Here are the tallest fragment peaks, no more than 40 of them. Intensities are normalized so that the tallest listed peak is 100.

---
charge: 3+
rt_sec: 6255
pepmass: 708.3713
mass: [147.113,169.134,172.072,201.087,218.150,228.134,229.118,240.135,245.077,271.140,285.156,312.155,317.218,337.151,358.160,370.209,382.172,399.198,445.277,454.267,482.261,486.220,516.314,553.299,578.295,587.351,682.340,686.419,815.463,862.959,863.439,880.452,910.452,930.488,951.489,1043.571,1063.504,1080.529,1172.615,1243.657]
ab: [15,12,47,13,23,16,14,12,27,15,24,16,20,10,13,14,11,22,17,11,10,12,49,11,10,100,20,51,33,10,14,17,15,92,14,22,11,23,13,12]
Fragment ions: [(587.35, "y6"), (930.49, "y9"), (686.42, "y7"), (516.31, "y5"), (172.07, "b2"), (815.46, "y8"), (245.08, "internal DE"), (285.16, "b3"), (218.15, "y2"), (1080.53, "b11"), (399.20, "b4"), (1043.57, "y10"), (317.22, "y3"), (445.28, "y4"), (880.45, "b9"), (312.16, "internal PVD"), (228.13, "internal NL"), (147.11, "y1"), (271.14, "internal AAQ"), (229.12, "internal ID"), (370.21, "internal VAAQ"), (951.49, "b10"), (201.09, "internal AE"), (1172.62, "y11"), (358.16, "internal EID"), (1243.66, "y12"), (553.30, "internal PVDGLA"), (1063.50, "b11-NH3"), (382.17, "b4-NH3"), (862.96, "y17++"), (482.26, "internal PVDGL"), (578.30, "b6-NH3")]
Shortlist:
1. GNLNPVDGLAEIDEVAAQVAK	high, 99%
Modified residues: none
Theoretical neutral mass: 2122.0906 Da
Error: +0.7 ppm
Matched intensity: 88%
Taxon: Paracoccus denitrificans
Order taken from the database: G1-N2, P5-L9

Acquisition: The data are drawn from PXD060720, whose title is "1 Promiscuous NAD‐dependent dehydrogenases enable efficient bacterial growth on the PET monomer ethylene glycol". Sample source (organism): Paracoccus denitrificans SD1. Conditions of this sample: material: cells. The protease used was trypsin. Peptides were fragmented with HCD and the spectra were recorded on Orbitrap Exploris 480.